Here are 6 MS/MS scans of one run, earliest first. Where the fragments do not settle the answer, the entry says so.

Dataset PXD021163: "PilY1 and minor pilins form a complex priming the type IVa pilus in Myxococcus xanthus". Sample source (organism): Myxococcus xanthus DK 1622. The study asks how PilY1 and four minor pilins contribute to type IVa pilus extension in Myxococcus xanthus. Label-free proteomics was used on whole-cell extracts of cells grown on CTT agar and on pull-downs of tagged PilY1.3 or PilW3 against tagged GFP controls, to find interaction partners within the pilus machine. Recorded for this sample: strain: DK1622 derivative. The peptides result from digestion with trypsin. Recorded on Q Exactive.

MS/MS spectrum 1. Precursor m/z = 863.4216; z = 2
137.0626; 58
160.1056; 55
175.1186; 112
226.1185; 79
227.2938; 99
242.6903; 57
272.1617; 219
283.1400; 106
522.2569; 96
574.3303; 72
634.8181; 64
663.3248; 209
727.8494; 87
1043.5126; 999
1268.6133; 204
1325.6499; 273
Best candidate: TGLEGPQPQEDAEAKR
Match confidence: 90%
Matched peaks:
137.0626; 58 <none>
160.1056; 55 <none>
175.1186; 112 <y1>
226.1185; 79 <int PQ>
227.2938; 99 <none>
242.6903; 57 <none>
272.1617; 219 <b3>
283.1400; 106 <int GPQ>
522.2569; 96 <y9^2>
574.3303; 72 <y5>
634.8181; 64 <y11^2>
663.3248; 209 <y12^2>
727.8494; 87 <y13^2>
1043.5126; 999 <y9>
1268.6133; 204 <y11>
1325.6499; 273 <y12>

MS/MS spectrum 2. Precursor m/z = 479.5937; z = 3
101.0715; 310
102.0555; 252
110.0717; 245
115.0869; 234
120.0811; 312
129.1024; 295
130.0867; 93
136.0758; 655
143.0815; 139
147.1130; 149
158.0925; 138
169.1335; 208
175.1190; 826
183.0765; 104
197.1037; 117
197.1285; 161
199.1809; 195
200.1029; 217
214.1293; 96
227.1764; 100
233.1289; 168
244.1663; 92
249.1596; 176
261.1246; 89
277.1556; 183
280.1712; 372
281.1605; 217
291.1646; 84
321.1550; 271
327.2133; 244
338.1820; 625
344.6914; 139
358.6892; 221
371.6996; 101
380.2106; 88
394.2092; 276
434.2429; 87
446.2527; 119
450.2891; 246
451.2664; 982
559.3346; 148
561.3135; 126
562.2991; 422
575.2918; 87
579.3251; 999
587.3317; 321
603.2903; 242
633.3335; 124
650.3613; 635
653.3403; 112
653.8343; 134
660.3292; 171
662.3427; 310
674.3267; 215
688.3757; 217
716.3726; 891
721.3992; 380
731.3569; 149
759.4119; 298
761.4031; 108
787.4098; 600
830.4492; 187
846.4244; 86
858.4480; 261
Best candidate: LGRPYEAAQLYR
Match confidence: 80%
Other possibilities: LGRPYEAAQIYR (confidence 15%)
Matched peaks, taking the likeliest candidate:
101.0715; 310 <immonium Q>
102.0555; 252 <immonium E>
110.0717; 245 <none>
115.0869; 234 <int AA-CO>
120.0811; 312 <none>
129.1024; 295 <none>
130.0867; 93 <none>
136.0758; 655 <immonium Y>
143.0815; 139 <int AA>
147.1130; 149 <none>
158.0925; 138 <y1-NH3>
169.1335; 208 <none>
175.1190; 826 <y1>
183.0765; 104 <none>
197.1037; 117 <none>
197.1285; 161 <none>
199.1809; 195 <none>
200.1029; 217 <int AQ>
214.1293; 96 <int GR>
227.1764; 100 <none>
233.1289; 168 <int PY-CO>
244.1663; 92 <none>
249.1596; 176 <int LY-CO>
261.1246; 89 <int PY>
277.1556; 183 <int LY>
280.1712; 372 <none>
281.1605; 217 <none>
291.1646; 84 <none>
321.1550; 271 <y2-NH3>
327.2133; 244 <b3>
338.1820; 625 <y2>
344.6914; 139 <none>
358.6892; 221 <b6^2>
371.6996; 101 <none>
380.2106; 88 <none>
394.2092; 276 <b7^2>
434.2429; 87 <y3-NH3>
446.2527; 119 <none>
450.2891; 246 <none>
451.2664; 982 <y3>
559.3346; 148 <a5>
561.3135; 126 <y4-H2O>
562.2991; 422 <y4-NH3>
575.2918; 87 <none>
579.3251; 999 <y4>
587.3317; 321 <b5>
603.2903; 242 <none>
633.3335; 124 <y5-NH3>
650.3613; 635 <y5>
653.3403; 112 <y11-H2O^2>
653.8343; 134 <y11-NH3^2>
660.3292; 171 <none>
662.3427; 310 <y11^2>
674.3267; 215 <none>
688.3757; 217 <a6>
716.3726; 891 <b6>
721.3992; 380 <y6>
731.3569; 149 <none>
759.4119; 298 <a7>
761.4031; 108 <none>
787.4098; 600 <b7>
830.4492; 187 <a8>
846.4244; 86 <none>
858.4480; 261 <b8>

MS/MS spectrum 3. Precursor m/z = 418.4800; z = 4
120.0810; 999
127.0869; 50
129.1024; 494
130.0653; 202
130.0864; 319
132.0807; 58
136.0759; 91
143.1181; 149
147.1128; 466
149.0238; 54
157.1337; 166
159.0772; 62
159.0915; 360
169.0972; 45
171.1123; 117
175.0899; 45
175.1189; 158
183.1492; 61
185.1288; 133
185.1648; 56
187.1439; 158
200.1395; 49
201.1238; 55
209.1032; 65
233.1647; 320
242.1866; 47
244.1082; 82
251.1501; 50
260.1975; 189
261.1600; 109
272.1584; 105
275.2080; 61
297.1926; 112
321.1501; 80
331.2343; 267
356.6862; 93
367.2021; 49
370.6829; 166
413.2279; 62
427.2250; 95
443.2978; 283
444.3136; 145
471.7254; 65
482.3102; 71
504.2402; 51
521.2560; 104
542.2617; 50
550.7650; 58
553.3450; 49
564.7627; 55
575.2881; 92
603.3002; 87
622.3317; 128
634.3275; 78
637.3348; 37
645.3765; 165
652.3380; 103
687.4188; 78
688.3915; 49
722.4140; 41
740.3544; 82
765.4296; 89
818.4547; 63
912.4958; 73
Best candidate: VASHAHHLMGWLALK
Match confidence: 50%
Other possibilities: VASHAHHLMGWIALK (confidence 50%)
Matched peaks, taking the likeliest candidate:
120.0810; 999 <none>
127.0869; 50 <none>
129.1024; 494 <y1-H2O>
130.0653; 202 <none>
130.0864; 319 <y1-NH3>
132.0807; 58 <none>
136.0759; 91 <none>
143.1181; 149 <a2>
147.1128; 466 <y1>
149.0238; 54 <none>
157.1337; 166 <none>
159.0772; 62 <none>
159.0915; 360 <immonium W>
169.0972; 45 <none>
171.1123; 117 <b2>
175.0899; 45 <none>
175.1189; 158 <none>
183.1492; 61 <none>
185.1288; 133 <none>
185.1648; 56 <none>
187.1439; 158 <none>
200.1395; 49 <none>
201.1238; 55 <none>
209.1032; 65 <none>
233.1647; 320 <none>
242.1866; 47 <y2-H2O>
244.1082; 82 <none>
251.1501; 50 <none>
260.1975; 189 <y2>
261.1600; 109 <none>
272.1584; 105 <none>
275.2080; 61 <none>
297.1926; 112 <none>
321.1501; 80 <none>
331.2343; 267 <y3>
356.6862; 93 <none>
367.2021; 49 <none>
370.6829; 166 <b7^2>
413.2279; 62 <none>
427.2250; 95 <b8^2>
443.2978; 283 <none>
444.3136; 145 <y4>
471.7254; 65 <none>
482.3102; 71 <none>
504.2402; 51 <none>
521.2560; 104 <b10^2>
542.2617; 50 <none>
550.7650; 58 <none>
553.3450; 49 <none>
564.7627; 55 <none>
575.2881; 92 <none>
603.3002; 87 <b6>
622.3317; 128 <none>
634.3275; 78 <none>
637.3348; 37 <none>
645.3765; 165 <none>
652.3380; 103 <none>
687.4188; 78 <y6>
688.3915; 49 <none>
722.4140; 41 <none>
740.3544; 82 <b7>
765.4296; 89 <none>
818.4547; 63 <y7>
912.4958; 73 <none>
Further peaks fit a co-eluting peptide: VIHGSTGLFIAMPAKK (4+), giving 275.2080 [y2], 443.2978 [y4], 645.3765 [y6], 652.3380 [b7], 765.4296 [b8], 912.4958 [b9]

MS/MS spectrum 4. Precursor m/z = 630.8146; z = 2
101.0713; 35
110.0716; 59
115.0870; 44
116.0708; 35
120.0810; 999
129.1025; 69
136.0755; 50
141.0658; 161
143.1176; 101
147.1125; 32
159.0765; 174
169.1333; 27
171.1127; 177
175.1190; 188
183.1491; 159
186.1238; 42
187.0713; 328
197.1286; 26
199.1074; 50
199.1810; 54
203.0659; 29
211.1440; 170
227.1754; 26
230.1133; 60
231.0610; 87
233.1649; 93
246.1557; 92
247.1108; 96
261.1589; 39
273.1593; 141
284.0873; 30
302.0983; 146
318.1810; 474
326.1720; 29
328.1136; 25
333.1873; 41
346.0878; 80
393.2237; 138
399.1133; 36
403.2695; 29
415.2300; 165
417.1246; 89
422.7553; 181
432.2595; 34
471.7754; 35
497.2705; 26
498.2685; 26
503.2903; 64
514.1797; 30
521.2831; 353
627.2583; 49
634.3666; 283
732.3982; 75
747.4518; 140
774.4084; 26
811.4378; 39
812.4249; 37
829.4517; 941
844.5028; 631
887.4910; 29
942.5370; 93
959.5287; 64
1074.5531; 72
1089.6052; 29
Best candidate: ADDDPLIQFAR
Match confidence: 90%
Matched peaks:
101.0713; 35 <immonium Q>
110.0716; 59 <none>
115.0870; 44 <none>
116.0708; 35 <none>
120.0810; 999 <immonium F>
129.1025; 69 <none>
136.0755; 50 <none>
141.0658; 161 <none>
143.1176; 101 <none>
147.1125; 32 <none>
159.0765; 174 <a2>
169.1333; 27 <none>
171.1127; 177 <none>
175.1190; 188 <y1>
183.1491; 159 <int PL-CO>
186.1238; 42 <none>
187.0713; 328 <b2>
197.1286; 26 <none>
199.1074; 50 <none>
199.1810; 54 <int LI-CO>
203.0659; 29 <int DD-CO>
211.1440; 170 <int PL>
227.1754; 26 <int LI>
230.1133; 60 <none>
231.0610; 87 <int DD>
233.1649; 93 <none>
246.1557; 92 <y2>
247.1108; 96 <none>
261.1589; 39 <none>
273.1593; 141 <none>
284.0873; 30 <b3-H2O>
302.0983; 146 <b3>
318.1810; 474 <none>
326.1720; 29 <int DPL>
328.1136; 25 <int DDP>
333.1873; 41 <none>
346.0878; 80 <int DDD>
393.2237; 138 <y3>
399.1133; 36 <b4-H2O>
403.2695; 29 <none>
415.2300; 165 <none>
417.1246; 89 <b4>
422.7553; 181 <y7^2>
432.2595; 34 <none>
471.7754; 35 <none>
497.2705; 26 <none>
498.2685; 26 <none>
503.2903; 64 <none>
514.1797; 30 <b5>
521.2831; 353 <y4>
627.2583; 49 <b6>
634.3666; 283 <y5>
732.3982; 75 <none>
747.4518; 140 <y6>
774.4084; 26 <none>
811.4378; 39 <none>
812.4249; 37 <none>
829.4517; 941 <none>
844.5028; 631 <y7>
887.4910; 29 <none>
942.5370; 93 <none>
959.5287; 64 <y8>
1074.5531; 72 <y9>
1089.6052; 29 <none>

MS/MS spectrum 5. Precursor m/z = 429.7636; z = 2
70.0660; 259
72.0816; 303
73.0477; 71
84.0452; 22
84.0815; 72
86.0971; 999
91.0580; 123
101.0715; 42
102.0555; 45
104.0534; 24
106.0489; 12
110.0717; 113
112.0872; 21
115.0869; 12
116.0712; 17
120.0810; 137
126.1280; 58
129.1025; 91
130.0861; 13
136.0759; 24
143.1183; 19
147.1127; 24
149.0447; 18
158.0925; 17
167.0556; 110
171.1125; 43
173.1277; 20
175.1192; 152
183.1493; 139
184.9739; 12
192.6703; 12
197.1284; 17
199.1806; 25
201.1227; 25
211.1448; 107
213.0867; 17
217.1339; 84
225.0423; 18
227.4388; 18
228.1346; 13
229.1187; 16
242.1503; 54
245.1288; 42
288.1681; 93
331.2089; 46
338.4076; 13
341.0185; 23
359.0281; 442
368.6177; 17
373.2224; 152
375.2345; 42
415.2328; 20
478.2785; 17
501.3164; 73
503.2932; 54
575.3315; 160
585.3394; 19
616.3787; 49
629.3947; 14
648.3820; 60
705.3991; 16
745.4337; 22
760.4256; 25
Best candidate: LGLPFVGR
Match confidence: 99%
Matched peaks:
70.0660; 259 <immonium P>
72.0816; 303 <immonium V>
73.0477; 71 <none>
84.0452; 22 <none>
84.0815; 72 <none>
86.0971; 999 <immonium L/I>
91.0580; 123 <none>
101.0715; 42 <none>
102.0555; 45 <none>
104.0534; 24 <none>
106.0489; 12 <none>
110.0717; 113 <none>
112.0872; 21 <immonium R-NH3>
115.0869; 12 <none>
116.0712; 17 <none>
120.0810; 137 <immonium F>
126.1280; 58 <none>
129.1025; 91 <none>
130.0861; 13 <none>
136.0759; 24 <none>
143.1183; 19 <a2>
147.1127; 24 <none>
149.0447; 18 <none>
158.0925; 17 <y1-NH3>
167.0556; 110 <none>
171.1125; 43 <b2>
173.1277; 20 <none>
175.1192; 152 <y1>
183.1493; 139 <int LP-CO>
184.9739; 12 <none>
192.6703; 12 <none>
197.1284; 17 <none>
199.1806; 25 <none>
201.1227; 25 <none>
211.1448; 107 <int LP>
213.0867; 17 <none>
217.1339; 84 <int PF-CO>
225.0423; 18 <none>
227.4388; 18 <none>
228.1346; 13 <none>
229.1187; 16 <none>
242.1503; 54 <none>
245.1288; 42 <int PF>
288.1681; 93 <y5^2>
331.2089; 46 <y3>
338.4076; 13 <none>
341.0185; 23 <none>
359.0281; 442 <none>
368.6177; 17 <none>
373.2224; 152 <y7^2>
375.2345; 42 <none>
415.2328; 20 <int GLPF>
478.2785; 17 <y4>
501.3164; 73 <none>
503.2932; 54 <none>
575.3315; 160 <y5>
585.3394; 19 <none>
616.3787; 49 <none>
629.3947; 14 <none>
648.3820; 60 <none>
705.3991; 16 <none>
745.4337; 22 <y7>
760.4256; 25 <none>

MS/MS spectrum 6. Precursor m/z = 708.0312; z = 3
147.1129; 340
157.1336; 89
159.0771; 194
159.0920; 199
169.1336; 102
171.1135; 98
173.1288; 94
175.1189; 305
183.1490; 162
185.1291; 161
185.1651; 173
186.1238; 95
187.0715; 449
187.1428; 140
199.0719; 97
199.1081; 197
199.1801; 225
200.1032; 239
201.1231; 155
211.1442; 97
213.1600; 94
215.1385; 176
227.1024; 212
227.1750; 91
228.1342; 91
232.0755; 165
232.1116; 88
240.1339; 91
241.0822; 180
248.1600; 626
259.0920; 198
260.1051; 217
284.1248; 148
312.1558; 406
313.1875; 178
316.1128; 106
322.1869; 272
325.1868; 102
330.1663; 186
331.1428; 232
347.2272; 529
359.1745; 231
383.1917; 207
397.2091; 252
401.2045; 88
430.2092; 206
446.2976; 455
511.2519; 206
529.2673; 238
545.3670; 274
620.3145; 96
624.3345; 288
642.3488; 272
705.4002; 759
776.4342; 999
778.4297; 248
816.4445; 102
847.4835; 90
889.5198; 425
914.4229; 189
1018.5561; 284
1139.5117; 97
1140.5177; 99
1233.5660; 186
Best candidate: ESLAQLFGEEELAC[Carbamidomethyl]VVVTK
Match confidence: 99%
Matched peaks:
147.1129; 340 <y1>
157.1336; 89 <int LA-CO>
159.0771; 194 <int GE-CO>
159.0920; 199 <none>
169.1336; 102 <none>
171.1135; 98 <none>
173.1288; 94 <int SL-CO>
175.1189; 305 <none>
183.1490; 162 <none>
185.1291; 161 <int LA>
185.1651; 173 <none>
186.1238; 95 <none>
187.0715; 449 <int GE>
187.1428; 140 <none>
199.0719; 97 <b2-H2O>
199.1081; 197 <none>
199.1801; 225 <none>
200.1032; 239 <int AQ>
201.1231; 155 <int SL>
211.1442; 97 <none>
213.1600; 94 <none>
215.1385; 176 <y4-NH3^2>
227.1024; 212 <none>
227.1750; 91 <none>
228.1342; 91 <none>
232.0755; 165 <int AC[Carbamidomethyl]>
232.1116; 88 <int C[Carbamidomethyl]V-CO>
240.1339; 91 <none>
241.0822; 180 <int EE-H2O>
248.1600; 626 <y2>
259.0920; 198 <int EE>
260.1051; 217 <int C[Carbamidomethyl]V>
284.1248; 148 <none>
312.1558; 406 <b3-H2O>
313.1875; 178 <int LAQ>
316.1128; 106 <int GEE>
322.1869; 272 <none>
325.1868; 102 <none>
330.1663; 186 <b3>
331.1428; 232 <int AC[Carbamidomethyl]V>
347.2272; 529 <y3>
359.1745; 231 <int C[Carbamidomethyl]VV>
383.1917; 207 <b4-H2O>
397.2091; 252 <none>
401.2045; 88 <b4>
430.2092; 206 <int AC[Carbamidomethyl]VV>
446.2976; 455 <y4>
511.2519; 206 <b5-H2O>
529.2673; 238 <b5>
545.3670; 274 <y5>
620.3145; 96 <none>
624.3345; 288 <b6-H2O>
642.3488; 272 <b6>
705.4002; 759 <y6>
776.4342; 999 <y7>
778.4297; 248 <none>
816.4445; 102 <none>
847.4835; 90 <none>
889.5198; 425 <y8>
914.4229; 189 <none>
1018.5561; 284 <y9>
1139.5117; 97 <none>
1140.5177; 99 <none>
1233.5660; 186 <b11>